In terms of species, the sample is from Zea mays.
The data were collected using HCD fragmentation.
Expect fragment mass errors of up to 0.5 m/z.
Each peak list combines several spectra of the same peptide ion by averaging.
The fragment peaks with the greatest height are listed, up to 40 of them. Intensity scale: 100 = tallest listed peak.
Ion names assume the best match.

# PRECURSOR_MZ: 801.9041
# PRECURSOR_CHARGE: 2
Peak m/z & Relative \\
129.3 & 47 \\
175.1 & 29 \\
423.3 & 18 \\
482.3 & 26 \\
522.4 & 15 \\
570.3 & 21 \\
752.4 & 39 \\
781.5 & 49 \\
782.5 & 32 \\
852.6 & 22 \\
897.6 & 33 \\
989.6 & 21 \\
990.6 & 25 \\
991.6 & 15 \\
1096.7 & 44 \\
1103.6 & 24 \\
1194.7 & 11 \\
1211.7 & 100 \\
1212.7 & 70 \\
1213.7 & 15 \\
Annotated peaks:
- 129.3: y1-H2O
- 781.5: y7
- 782.5: y7 iso1
- 1096.7: y10
- 1194.7: y11-NH3
- 1211.7: y11
- 1212.7: y11 iso1
Possible peptides:
1. DYIDVTDLVDAHVK (uncertain)